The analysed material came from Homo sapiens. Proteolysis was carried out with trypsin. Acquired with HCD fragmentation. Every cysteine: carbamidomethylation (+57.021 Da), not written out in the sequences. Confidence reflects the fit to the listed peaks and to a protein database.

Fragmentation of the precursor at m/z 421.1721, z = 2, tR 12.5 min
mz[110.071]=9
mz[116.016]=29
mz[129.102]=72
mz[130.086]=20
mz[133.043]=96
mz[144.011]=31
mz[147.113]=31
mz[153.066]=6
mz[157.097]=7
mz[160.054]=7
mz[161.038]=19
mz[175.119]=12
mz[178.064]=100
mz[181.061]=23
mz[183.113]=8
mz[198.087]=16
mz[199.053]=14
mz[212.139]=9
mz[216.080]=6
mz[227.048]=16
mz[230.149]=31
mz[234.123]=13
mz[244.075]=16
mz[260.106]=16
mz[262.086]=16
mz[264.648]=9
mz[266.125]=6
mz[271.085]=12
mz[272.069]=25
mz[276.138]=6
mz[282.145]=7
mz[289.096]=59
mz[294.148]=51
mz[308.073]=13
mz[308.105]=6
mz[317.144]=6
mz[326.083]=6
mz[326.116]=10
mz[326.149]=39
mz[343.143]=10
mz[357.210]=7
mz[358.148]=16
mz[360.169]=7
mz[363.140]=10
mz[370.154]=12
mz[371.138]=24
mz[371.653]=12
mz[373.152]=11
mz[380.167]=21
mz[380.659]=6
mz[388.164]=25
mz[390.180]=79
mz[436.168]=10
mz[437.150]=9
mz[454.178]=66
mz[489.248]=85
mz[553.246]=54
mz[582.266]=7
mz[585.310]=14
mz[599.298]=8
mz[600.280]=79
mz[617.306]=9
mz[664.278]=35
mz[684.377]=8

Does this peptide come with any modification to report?
Yes, it bears oxidation on M5.

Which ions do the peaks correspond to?
147.113,y1
294.148,y2
454.178,y3
553.246,y4
289.096,b2
388.164,b3
129.102,y1-H2O
130.086,y1-NH3
230.149,y2-CH4SO
276.138,y2-H2O
390.180,y3-CH4SO
436.168,y3-H2O
437.150,y3-NH3
489.248,y4-CH4SO
617.306,y5-CH4SO
664.278,y5-NH3
271.085,b2-H2O
272.069,b2-NH3
370.154,b3-H2O
371.138,b3-NH3
133.043,a1
360.169,a3

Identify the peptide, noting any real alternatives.
CQVCM[Oxidation]K [confident, 98%]

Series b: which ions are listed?
b2 and b3.

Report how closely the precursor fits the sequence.
Calculation gives m/z 421.1719, hence an error of +0.5 ppm.

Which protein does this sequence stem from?
Collagen alpha-2(IV) chain (COL4A2, P08572), residues 1705 to 1710 (not unique: other genes encoding it, 3).